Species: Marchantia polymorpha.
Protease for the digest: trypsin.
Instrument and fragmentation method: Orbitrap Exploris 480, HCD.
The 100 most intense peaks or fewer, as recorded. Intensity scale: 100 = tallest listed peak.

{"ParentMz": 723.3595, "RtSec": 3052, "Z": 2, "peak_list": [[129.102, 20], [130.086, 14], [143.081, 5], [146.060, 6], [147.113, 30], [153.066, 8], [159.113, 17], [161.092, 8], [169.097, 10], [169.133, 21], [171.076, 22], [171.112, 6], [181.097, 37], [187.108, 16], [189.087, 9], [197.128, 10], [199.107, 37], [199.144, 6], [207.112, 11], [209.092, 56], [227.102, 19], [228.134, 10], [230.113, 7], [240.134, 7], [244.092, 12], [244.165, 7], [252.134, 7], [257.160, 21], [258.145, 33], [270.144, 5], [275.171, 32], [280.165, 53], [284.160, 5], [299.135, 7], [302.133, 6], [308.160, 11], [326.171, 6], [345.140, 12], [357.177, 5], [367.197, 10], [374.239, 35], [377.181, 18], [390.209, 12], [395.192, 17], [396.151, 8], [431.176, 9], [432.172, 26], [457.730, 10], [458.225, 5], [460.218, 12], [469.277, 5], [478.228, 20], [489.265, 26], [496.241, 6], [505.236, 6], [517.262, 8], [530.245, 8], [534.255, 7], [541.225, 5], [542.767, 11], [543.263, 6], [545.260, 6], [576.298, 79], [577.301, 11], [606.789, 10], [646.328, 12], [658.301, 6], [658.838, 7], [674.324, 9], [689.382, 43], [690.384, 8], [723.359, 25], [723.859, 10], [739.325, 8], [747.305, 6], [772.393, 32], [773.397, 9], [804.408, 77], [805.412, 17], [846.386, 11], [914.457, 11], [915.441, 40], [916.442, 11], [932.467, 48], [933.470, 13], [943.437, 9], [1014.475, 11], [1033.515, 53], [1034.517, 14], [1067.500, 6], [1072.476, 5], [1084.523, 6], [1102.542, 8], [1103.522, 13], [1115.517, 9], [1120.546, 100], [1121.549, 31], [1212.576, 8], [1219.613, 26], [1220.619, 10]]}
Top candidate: EPVSTQDISDVQK, 99%
Molecular formula: C60H100N16O25
Error: -0.1 ppm
Share of listed intensity explained: 74%
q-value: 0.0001
Observed mass: 1444.704 Da
Stretches of unproven order: none
Peak identities:
  147.113 y1
  275.171 y2
  374.239 y3
  489.265 y4
  576.298 y5
  689.382 y6
  804.408 y7
  932.467 y8
  1033.515 y9
  517.262 y9^2+
  1120.546 y10
  1219.613 y11
  658.838 y12^2+
  227.102 b2
  326.171 b3
  1072.476 b10
  129.102 y1-H2O
  130.086 y1-NH3
  257.160 y2-H2O
  258.145 y2-NH3
  914.457 y8-H2O
  915.441 y8-NH3
  457.730 y8-H2O^2+
  458.225 y8-NH3^2+
  1102.542 y10-H2O
  1103.522 y10-NH3
  209.092 b2-H2O
  308.160 b3-H2O
  395.192 b4-H2O
  496.241 b5-H2O
  739.325 b7-H2O
  199.107 a2
  723.359 precursor^2+
  159.113 VS-CO internal
  161.092 ST-CO internal
  169.097 VS-H2O internal
  169.133 PV-CO internal
  171.076 ST-H2O internal
  187.108 VS internal
  189.087 ST internal
  197.128 PV internal
  228.134 VQ internal
  230.113 TQ internal
  244.092 QD internal
  284.160 PVS internal
  302.133 SDV internal
  345.140 TQD internal
  357.177 QDI internal
  431.176 DISD internal
  432.172 STQD internal
  577.301 y5 isotope
  690.384 y6 isotope
  723.859 precursor^2+ isotope
  805.412 y7 isotope
  916.442 y8-NH3 isotope
  933.470 y8 isotope
  1034.517 y9 isotope
  1121.549 y10 isotope
  1220.619 y11 isotope